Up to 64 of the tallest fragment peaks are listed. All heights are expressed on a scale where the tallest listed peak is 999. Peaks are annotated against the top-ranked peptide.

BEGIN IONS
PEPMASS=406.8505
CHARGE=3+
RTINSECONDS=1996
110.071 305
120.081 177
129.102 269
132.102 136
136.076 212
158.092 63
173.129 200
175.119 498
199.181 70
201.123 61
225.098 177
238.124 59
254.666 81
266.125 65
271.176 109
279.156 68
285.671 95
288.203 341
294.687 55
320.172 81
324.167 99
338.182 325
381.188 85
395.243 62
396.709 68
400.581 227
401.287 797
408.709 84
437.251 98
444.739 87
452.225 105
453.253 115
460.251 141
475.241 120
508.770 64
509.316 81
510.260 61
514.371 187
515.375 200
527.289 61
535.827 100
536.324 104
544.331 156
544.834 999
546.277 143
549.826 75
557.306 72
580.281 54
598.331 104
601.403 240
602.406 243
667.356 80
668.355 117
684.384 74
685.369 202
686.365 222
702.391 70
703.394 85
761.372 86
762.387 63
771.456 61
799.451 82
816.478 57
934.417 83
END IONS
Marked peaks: 175.119: y1 +R | 338.182: y2 +Y | 475.241: y3 +H | 238.124: y3++ | 546.277: y4 +A | 761.372: y6 +SQ | 381.188: y6++ | 158.092: y1-NH3 | 320.172: y2-H2O | 110.071: immonium H | 120.081: immonium F | 136.076: immonium Y
Hits:
1. M[+15.9949]FYSQAHYR, very strong, 99%
Modified residues: oxidation on M1
Precursor error: +0.7 ppm
Share of listed intensity explained: 22%
Backbone bonds with an ion: 5 of 8
Source protein: Bile acid-CoA:amino acid N-acyltransferase (BAAT, Q14032)
Residues: 43-51
Taxon: Homo sapiens
Observed mass: 1217.530 Da
Order not fixed by the main ion series: M1-Y3, S4-Q5
Apparently also in the isolation window: KARTSASIILR, 3+, precursor 405.92. Ions: 288.203: y2 | 401.287: y3 | 514.371: y4 | 601.403: y5 | 702.391: b7

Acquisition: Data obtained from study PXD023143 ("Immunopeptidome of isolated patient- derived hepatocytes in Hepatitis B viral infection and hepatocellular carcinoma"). Organism(s): Homo sapiens. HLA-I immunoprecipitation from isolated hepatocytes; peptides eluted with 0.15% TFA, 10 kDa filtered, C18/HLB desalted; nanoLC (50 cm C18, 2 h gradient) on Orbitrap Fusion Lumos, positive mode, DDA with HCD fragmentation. Conditions of this sample: extract: HLA-I bound peptides (immunoprecipitation). Protease: none. Recorded with HCD fragmentation (instrument: Orbitrap Fusion Lumos).